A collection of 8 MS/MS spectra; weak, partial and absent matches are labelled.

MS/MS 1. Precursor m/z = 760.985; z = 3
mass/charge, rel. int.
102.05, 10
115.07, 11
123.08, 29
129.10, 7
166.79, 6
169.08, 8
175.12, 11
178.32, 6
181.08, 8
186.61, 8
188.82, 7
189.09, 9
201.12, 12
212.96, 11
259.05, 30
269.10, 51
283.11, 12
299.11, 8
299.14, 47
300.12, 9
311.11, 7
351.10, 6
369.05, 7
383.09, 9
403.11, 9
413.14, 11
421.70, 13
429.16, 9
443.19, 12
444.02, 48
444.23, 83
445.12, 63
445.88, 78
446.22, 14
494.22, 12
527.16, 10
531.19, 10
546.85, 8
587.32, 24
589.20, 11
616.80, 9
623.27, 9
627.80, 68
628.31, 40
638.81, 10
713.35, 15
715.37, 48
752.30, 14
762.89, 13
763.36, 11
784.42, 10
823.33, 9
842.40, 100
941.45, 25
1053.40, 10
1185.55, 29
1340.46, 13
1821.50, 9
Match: LERENAEVDGDDDAEEM[+15.9949]EAK
Match probability: 90%
PTMs: oxidation on M17 | Chemical formula: C89H141N25O43S | Observed mass: 2279.933 Da | Order not shown by the fragments: L1-A6, D9-D11, M17-K20
Peaks accounted for: 102.05 (Imm-E), 129.10 (y1-H2O), 201.12 (y2-NH3), 421.70 (b7++), 494.22 (y4), 623.27 (y5), 713.35 (b6), 752.30 (y6), 823.33 (y7), 842.40 (b7), 941.45 (b8), 1053.40 (y9), 1340.46 (y12)

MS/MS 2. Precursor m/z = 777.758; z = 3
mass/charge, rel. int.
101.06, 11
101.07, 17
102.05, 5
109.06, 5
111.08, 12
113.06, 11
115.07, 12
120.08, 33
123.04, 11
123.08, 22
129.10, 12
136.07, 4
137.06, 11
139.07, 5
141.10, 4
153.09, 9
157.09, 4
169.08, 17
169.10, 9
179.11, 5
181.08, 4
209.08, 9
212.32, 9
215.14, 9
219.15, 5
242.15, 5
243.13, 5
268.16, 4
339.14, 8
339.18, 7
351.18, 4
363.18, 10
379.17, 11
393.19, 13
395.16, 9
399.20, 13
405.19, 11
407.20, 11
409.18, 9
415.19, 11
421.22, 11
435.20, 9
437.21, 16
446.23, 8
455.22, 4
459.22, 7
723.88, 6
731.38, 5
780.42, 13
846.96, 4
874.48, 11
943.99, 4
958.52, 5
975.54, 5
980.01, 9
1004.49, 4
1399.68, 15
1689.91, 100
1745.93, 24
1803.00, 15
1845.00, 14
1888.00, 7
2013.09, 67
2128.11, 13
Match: ASQELIPIEDFITPVRFLDK
Match probability: 60%
Observed mass: 2330.252 Da
Peaks accounted for: 101.07 (Imm-Q), 102.05 (Imm-E), 120.08 (Imm-F), 129.10 (y1-H2O), 731.38 (y12-H2O++), 975.54 (y8), 1689.91 (y14), 1803.00 (y15)

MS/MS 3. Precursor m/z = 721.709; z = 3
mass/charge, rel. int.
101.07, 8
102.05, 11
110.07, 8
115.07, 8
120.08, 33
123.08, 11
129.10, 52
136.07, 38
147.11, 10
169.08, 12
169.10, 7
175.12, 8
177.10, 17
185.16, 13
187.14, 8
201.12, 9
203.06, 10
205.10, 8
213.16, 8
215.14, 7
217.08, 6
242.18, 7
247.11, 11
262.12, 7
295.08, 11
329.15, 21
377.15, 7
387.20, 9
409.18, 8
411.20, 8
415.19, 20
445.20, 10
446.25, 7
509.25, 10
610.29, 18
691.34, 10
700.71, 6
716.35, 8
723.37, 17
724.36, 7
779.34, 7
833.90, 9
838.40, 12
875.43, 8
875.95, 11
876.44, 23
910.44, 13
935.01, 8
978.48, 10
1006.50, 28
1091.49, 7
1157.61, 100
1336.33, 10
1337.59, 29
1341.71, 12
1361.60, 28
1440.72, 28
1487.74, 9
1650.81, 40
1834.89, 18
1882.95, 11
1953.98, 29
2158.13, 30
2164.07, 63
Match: M[+15.9949]M[+15.9949]SNGILKVPAINVNDSVTK
Match probability: 90%
PTMs: oxidation on M1 and oxidation on M2 | Chemical formula: C91H159N25O31S2 | Observed mass: 2162.105 Da | Order not shown by the fragments: S3-L7, K8-V9, P10-I12, N13-T19
Peaks accounted for: 129.10 (y1-H2O), 147.11 (y1), 295.08 (b2), 779.34 (b7), 876.44 (y8), 1006.50 (b9), 1157.61 (y11)

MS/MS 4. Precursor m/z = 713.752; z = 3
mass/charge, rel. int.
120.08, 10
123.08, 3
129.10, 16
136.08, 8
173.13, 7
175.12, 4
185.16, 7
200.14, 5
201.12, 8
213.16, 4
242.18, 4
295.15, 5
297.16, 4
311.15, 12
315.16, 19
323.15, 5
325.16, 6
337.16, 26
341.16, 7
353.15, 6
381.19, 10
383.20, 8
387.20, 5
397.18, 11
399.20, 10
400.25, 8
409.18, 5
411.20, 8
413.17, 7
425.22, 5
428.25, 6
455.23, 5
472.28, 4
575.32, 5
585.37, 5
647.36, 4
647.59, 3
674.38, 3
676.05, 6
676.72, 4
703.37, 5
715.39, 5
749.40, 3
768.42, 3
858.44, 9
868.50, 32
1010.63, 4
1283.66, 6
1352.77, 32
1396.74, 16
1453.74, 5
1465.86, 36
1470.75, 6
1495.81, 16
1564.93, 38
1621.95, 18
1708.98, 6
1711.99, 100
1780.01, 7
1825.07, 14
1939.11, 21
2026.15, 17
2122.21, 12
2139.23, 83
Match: LSNIFVIGKGNKPWISLPR
Match probability: 99%
PTMs: none | Chemical formula: C101H163N27O24 | Observed mass: 2138.234 Da | Order not shown by the fragments: G8-K12, P13-W14, S16-P18
Peaks accounted for: 120.08 (Imm-F), 173.13 (a2), 175.12 (y1), 185.16 (internal-VI-CO), 201.12 (b2), 213.16 (internal-VI), 297.16 (b3-H2O), 315.16 (b3), 387.20 (internal-WIS), 400.25 (a4), 428.25 (b4), 472.28 (y4), 575.32 (b5), 585.37 (y5), 674.38 (b6), 676.05 (y18+++), 868.50 (y7), 1352.77 (y12), 1465.86 (y13), 1564.93 (y14), 1711.99 (y15), 1825.07 (y16), 1939.11 (y17), 2026.15 (y18), 2139.23 (parent)

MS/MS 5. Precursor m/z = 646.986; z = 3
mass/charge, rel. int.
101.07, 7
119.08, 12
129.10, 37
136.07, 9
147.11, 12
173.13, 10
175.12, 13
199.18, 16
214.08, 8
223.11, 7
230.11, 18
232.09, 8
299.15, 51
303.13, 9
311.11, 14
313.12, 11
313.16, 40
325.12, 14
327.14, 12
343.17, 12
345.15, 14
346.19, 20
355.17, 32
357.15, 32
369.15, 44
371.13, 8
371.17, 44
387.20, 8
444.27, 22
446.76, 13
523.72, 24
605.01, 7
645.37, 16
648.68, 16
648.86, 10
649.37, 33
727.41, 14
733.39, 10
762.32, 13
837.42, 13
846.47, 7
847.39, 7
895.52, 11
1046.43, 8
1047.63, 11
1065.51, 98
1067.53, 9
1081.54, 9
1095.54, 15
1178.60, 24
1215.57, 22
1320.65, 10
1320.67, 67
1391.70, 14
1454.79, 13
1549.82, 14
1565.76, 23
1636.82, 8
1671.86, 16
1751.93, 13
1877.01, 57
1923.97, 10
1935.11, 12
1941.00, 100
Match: SSGAASSAPGGGDGVEYKTLK
Match probability: 90%
PTMs: none | Chemical formula: C81H131N23O32 | Observed mass: 1937.936 Da | Order not shown by the fragments: S1-G3, P9-L20
Peaks accounted for: 129.10 (y1-H2O), 136.07 (Imm-Y), 147.11 (y1), 214.08 (b3-H2O), 232.09 (b3), 303.13 (b4), 1320.67 (y13), 1391.70 (y14), 1565.76 (y16), 1636.82 (y17)

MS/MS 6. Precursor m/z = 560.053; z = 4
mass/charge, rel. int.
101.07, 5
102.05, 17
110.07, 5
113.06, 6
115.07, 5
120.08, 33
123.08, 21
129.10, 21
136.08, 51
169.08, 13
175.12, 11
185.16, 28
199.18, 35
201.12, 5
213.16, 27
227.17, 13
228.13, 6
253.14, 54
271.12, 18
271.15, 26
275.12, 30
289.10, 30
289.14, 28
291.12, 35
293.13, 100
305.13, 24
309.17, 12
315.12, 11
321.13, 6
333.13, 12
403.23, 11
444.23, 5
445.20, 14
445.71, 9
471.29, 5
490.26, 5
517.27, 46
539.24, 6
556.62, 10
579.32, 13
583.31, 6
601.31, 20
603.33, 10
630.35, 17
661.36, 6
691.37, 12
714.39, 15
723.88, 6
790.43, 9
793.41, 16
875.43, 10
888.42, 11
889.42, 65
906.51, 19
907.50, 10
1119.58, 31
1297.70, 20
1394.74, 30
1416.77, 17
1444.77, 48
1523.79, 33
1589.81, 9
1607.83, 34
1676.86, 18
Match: KEELTLEGIRQFYINVER
Match probability: 99%
PTMs: none | Chemical formula: C100H161N27O31 | Observed mass: 2236.183 Da | Order not shown by the fragments: K1-T5, G8-Q11, V16-E17
Peaks accounted for: 101.07 (Imm-Q), 102.05 (Imm-E), 120.08 (Imm-F), 136.08 (Imm-Y), 175.12 (y1), 403.23 (y3), 490.26 (internal-YINV), 517.27 (y4), 583.31 (b5-H2O), 601.31 (b5), 630.35 (y5), 793.41 (y6), 1297.70 (b11), 1394.74 (y11), 1416.77 (a12), 1444.77 (b12), 1523.79 (y12), 1589.81 (b13-H2O), 1607.83 (b13)

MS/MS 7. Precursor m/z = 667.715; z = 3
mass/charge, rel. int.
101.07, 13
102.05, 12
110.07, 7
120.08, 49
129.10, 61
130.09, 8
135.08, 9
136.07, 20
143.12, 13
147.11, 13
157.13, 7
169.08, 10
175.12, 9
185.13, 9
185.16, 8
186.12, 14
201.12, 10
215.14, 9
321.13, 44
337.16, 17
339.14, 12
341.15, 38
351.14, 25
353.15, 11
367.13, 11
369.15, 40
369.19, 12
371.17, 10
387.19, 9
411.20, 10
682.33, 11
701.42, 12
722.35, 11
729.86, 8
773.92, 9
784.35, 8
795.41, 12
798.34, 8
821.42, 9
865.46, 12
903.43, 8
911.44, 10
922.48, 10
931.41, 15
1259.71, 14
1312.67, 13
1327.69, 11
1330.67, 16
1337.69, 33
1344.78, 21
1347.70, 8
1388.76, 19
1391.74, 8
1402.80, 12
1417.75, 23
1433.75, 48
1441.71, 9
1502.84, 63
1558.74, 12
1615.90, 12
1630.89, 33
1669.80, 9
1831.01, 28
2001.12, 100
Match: AVGKVIPELNGKLTGMAFR
Match probability: 90%
PTMs: none | Chemical formula: C90H153N25O24S | Observed mass: 2000.123 Da | Order not shown by the fragments: A1-V2, G3-V5, P7-K12, T14-F18
Peaks accounted for: 102.05 (Imm-E), 120.08 (Imm-F), 143.12 (a2), 175.12 (y1), 682.33 (y6), 773.92 (y14++), 795.41 (y7), 1433.75 (y13), 1831.01 (y17), 2001.12 (parent)

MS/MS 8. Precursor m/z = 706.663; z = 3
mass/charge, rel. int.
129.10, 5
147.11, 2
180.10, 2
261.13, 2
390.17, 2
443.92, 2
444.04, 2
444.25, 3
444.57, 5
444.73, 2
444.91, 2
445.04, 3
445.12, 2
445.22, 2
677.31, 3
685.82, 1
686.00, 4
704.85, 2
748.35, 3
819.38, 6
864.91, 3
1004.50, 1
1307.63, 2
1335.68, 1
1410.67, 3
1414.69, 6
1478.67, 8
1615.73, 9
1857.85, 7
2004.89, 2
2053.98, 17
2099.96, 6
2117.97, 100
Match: LM[+15.9949]ELHGEGGSSGKAAGDETGAK
Match probability: 90%
PTMs: oxidation on M2 | Chemical formula: C85H140N26O35S | Observed mass: 2116.967 Da | Order not shown by the fragments: G6-S11, G12-K13, G16-A21
Peaks accounted for: 129.10 (y1-H2O), 147.11 (y1), 180.10 (y4-NH3++), 261.13 (b2), 390.17 (b3), 677.31 (y7), 685.82 (b14++), 748.35 (y8), 819.38 (y9), 864.91 (y19++), 1004.50 (y11), 1478.67 (y17), 1615.73 (y18), 1857.85 (y20), 2004.89 (y21), 2117.97 (parent)

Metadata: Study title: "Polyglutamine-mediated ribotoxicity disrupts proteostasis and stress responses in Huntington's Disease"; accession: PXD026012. Organisms in this study: Homo sapiens and Mus musculus. The peptides result from digestion with trypsin. Fragment peaks have been charge-reduced to 1+ wherever their charge could be determined.